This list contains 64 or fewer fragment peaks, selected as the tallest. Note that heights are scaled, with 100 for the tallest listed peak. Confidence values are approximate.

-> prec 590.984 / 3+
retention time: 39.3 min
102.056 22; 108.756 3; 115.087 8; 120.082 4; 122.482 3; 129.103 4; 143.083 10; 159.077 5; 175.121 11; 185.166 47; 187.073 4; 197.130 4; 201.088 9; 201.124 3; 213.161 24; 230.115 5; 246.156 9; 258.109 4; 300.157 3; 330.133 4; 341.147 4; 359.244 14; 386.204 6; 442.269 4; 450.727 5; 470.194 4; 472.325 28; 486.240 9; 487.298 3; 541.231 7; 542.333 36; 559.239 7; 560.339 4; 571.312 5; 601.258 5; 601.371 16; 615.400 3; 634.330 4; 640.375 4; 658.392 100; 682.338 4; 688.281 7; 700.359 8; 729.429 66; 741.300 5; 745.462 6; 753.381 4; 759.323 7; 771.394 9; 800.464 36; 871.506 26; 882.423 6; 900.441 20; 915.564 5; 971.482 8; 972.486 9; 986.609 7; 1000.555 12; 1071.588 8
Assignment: LVSAAEEAEAAAGEILAR, 99%
Elemental formula: C75H127N21O28 | Share of listed intensity explained: 78% | Cleavages seen: 14 of 17 | Source protein: Succinate-CoA ligase (ADP-forming) (DEACI_2821, A0A8S0X6C8) | Residues: 62-79 | Neutral mass: 1769.930 Da | Order taken from the database: L1-V2, S3-A5
Explained peaks: {"y1": 175.121, "y2": 246.156, "y3": 359.244, "y4": 472.325, "y5": 601.371, "y6": 658.392, "y7": 729.429, "y8": 800.464, "y9": 871.506, "y10": 1000.555, "y11": 1071.588, "b2": 213.161, "b5": 442.269, "b6": 571.312, "b7": 700.359, "b8": 771.394, "b9": 900.441, "b10": 971.482, "y6-H2O": 640.375, "b7-H2O": 682.338, "b8-H2O": 753.381, "b9-H2O": 882.423, "a2": 185.166, "int AA-CO": 115.087, "int AA": 143.083, "int SA": 159.077, "int GE": 187.073, "int AE": 201.088, "int SAA": 230.115, "int AGE": 258.109, "int GEI": 300.157, "int AEE": 330.133, "imm E": 102.056, "b10 isotope": 972.486}

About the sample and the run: Sample from Acididesulfobacillus acetoxydans. Recorded for this sample: strain: DSM 29876; material: cells; medium: anoxic basal medium with glycerol and yeast extract; time: mid-exponential phase; treatment: nitrate as electron acceptor (20 mM nitrate). The protein sample was treated with trypsin for digestion. The measurements used Orbitrap Exploris 480 as the mass spectrometer and HCD for fragmentation.